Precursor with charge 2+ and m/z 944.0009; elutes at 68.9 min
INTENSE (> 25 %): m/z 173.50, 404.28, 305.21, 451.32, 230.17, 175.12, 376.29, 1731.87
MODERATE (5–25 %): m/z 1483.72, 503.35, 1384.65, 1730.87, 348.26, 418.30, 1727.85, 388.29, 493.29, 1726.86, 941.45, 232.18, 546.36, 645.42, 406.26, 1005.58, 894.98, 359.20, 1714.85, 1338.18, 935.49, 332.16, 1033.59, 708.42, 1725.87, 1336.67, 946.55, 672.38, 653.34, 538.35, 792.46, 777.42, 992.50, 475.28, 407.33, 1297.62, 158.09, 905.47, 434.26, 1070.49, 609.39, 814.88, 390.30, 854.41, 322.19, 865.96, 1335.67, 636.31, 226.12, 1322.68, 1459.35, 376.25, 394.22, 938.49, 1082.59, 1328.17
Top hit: [TMTpro]-VVSNLESNSPYAFR, probability 0.99
Modified residues: a TMTpro tag on the N-terminus
Cleavages seen: 9 of 13
Interpreted peaks: [(175.12, "y(1)"), (322.19, "y(2)"), (653.34, "y(5)"), (854.41, "y(7)"), (941.45, "y(8)"), (1070.49, "y(9)"), (1297.62, "y(11)"), (1384.65, "y(12)"), (1483.72, "y(13)"), (404.28, "b(1)"), (503.35, "b(2)"), (946.55, "b(6)"), (1033.59, "b(7)"), (158.09, "y(1)-NH3"), (636.31, "y(5)-NH3"), (376.29, "a(1)"), (1005.58, "a(7)"), (935.49, "precursor-NH3++"), (332.16, "PYA internal"), (305.21, "tag ion")]

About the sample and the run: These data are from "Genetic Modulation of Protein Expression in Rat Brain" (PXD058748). Sample: Rattus norvegicus. Experimental condition: material: whole brain. Enzyme: trypsin. Fragmentation by HCD; spectra measured on Orbitrap Fusion.